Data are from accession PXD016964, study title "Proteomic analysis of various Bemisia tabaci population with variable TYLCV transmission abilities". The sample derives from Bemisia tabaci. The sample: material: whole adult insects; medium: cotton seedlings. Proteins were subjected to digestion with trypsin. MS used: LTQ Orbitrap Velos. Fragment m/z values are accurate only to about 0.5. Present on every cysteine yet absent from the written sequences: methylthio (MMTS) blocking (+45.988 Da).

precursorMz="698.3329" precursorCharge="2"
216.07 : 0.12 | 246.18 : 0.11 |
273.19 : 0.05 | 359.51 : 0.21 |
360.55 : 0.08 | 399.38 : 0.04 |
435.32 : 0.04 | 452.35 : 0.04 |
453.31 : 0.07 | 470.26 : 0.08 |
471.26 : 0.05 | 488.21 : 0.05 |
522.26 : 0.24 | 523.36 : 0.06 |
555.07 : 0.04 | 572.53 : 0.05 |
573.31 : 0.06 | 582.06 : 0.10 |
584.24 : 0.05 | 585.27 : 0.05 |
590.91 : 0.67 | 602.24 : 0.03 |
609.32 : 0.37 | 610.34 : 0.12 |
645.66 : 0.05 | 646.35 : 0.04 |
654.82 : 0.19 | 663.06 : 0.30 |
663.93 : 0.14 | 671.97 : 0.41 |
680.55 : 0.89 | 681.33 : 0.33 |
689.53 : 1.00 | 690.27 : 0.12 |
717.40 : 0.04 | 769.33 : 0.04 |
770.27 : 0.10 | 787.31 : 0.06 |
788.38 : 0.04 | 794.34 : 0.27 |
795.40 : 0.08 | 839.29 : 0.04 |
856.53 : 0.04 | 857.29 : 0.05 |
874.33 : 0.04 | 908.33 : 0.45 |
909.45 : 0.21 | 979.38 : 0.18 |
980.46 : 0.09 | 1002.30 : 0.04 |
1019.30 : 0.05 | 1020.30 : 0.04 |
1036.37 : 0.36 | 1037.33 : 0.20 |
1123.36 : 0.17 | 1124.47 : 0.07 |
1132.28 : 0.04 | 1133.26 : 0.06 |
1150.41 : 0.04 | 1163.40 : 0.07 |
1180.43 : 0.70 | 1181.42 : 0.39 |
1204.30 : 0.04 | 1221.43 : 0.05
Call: SQGSGANNASYLAR (confident, 99%)
Mods: none | Molecular formula: C56H90N20O22 | Calculated mass: 1394.6539 Da | Error: -1.9 ppm | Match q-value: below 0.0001 | Protein match: Mitochondrial-processing peptidase subunit beta (BEMITA_LOCUS2702, A0A9P0C9D3) | Observed mass: 1394.651 Da | Order not shown by the fragments: Y11-L12
Annotated peaks:
216.07 : 0.12 = b2 | 246.18 : 0.11 = y2 |
273.19 : 0.05 = b3 | 359.51 : 0.21 = unassigned |
360.55 : 0.08 = unassigned | 399.38 : 0.04 = unassigned |
435.32 : 0.04 = unassigned | 452.35 : 0.04 = unassigned |
453.31 : 0.07 = unassigned | 470.26 : 0.08 = b6-H2O |
471.26 : 0.05 = unassigned | 488.21 : 0.05 = b6 |
522.26 : 0.24 = y4 | 523.36 : 0.06 = y4 M+1 |
555.07 : 0.04 = unassigned | 572.53 : 0.05 = unassigned |
573.31 : 0.06 = unassigned | 582.06 : 0.10 = unassigned |
584.24 : 0.05 = b7-H2O | 585.27 : 0.05 = b7-NH3 |
590.91 : 0.67 = y12++ | 602.24 : 0.03 = b7 |
609.32 : 0.37 = y5 | 610.34 : 0.12 = y5 M+1 |
645.66 : 0.05 = unassigned | 646.35 : 0.04 = unassigned |
654.82 : 0.19 = y13++ | 663.06 : 0.30 = unassigned |
663.93 : 0.14 = unassigned | 671.97 : 0.41 = unassigned |
680.55 : 0.89 = y6 | 681.33 : 0.33 = unassigned |
689.53 : 1.00 = precursor-H2O++ | 690.27 : 0.12 = precursor-NH3++ |
717.40 : 0.04 = unassigned | 769.33 : 0.04 = b9-H2O |
770.27 : 0.10 = b9-NH3 | 787.31 : 0.06 = b9 |
788.38 : 0.04 = b9 M+1 | 794.34 : 0.27 = y7 |
795.40 : 0.08 = y7 M+1 | 839.29 : 0.04 = unassigned |
856.53 : 0.04 = unassigned | 857.29 : 0.05 = b10-NH3 |
874.33 : 0.04 = b10 | 908.33 : 0.45 = y8 |
909.45 : 0.21 = y8 M+1 | 979.38 : 0.18 = y9 |
980.46 : 0.09 = y9 M+1 | 1002.30 : 0.04 = unassigned |
1019.30 : 0.05 = unassigned | 1020.30 : 0.04 = unassigned |
1036.37 : 0.36 = y10 | 1037.33 : 0.20 = unassigned |
1123.36 : 0.17 = y11 | 1124.47 : 0.07 = y11 M+1 |
1132.28 : 0.04 = unassigned | 1133.26 : 0.06 = unassigned |
1150.41 : 0.04 = b12 | 1163.40 : 0.07 = y12-NH3 |
1180.43 : 0.70 = y12 | 1181.42 : 0.39 = y12 M+1 |
1204.30 : 0.04 = unassigned | 1221.43 : 0.05 = b13